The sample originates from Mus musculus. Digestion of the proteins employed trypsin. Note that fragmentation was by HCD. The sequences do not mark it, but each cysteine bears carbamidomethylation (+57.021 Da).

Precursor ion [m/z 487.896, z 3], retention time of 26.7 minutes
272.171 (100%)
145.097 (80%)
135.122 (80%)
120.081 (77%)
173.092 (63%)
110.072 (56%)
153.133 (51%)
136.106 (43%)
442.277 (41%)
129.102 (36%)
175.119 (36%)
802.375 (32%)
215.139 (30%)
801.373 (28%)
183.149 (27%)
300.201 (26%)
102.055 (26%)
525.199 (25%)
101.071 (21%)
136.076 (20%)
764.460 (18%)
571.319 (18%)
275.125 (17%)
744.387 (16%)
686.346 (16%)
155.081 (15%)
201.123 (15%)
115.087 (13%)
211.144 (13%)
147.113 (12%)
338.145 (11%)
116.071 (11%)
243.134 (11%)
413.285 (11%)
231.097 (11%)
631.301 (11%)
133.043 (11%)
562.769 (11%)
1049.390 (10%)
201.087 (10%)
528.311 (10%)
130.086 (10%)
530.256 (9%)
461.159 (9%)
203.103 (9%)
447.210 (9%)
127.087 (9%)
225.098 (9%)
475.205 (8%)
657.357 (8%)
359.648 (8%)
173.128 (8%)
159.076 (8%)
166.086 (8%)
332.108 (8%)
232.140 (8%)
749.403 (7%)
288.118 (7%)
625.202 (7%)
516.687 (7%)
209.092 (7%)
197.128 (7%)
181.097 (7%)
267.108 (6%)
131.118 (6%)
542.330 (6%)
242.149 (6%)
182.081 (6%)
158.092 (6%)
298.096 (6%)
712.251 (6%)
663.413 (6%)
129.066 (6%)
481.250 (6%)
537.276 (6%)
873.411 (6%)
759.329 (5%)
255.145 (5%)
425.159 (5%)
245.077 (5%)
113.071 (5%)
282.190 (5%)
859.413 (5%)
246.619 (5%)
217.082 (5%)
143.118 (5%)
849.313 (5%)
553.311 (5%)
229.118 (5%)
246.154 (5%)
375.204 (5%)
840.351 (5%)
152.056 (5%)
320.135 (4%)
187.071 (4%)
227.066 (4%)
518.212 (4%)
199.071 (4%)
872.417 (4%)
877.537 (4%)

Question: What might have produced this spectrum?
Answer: AEHHQDSEDLFK(+6)
Reliability: 99%

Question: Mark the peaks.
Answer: 153.133 (y(1)), 300.201 (y(2)), 413.285 (y(3)), 528.311 (y(4)), 657.357 (y(5)), 744.387 (y(6)), 859.413 (y(7)), 562.769 (y(9)(2+)), 631.301 (y(10)(2+)), 201.087 (b(2)), 338.145 (b(3)), 475.205 (b(4)), 359.648 (b(6)(2+)), 1049.390 (b(9)), 525.199 (b(9)(2+)), 135.122 (y(1)-18), 136.106 (y(1)-17), 282.190 (y(2)-18), 320.135 (b(3)-18), 516.687 (b(9)-17(2+)), 173.092 (a(2)), 447.210 (a(4)), 332.108 (internal DSE), 518.212 (internal HHQD), 101.071 (Q immonium), 102.055 (E immonium), 110.072 (H immonium), 120.081 (F immonium)

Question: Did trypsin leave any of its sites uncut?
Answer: Missed sites: 0.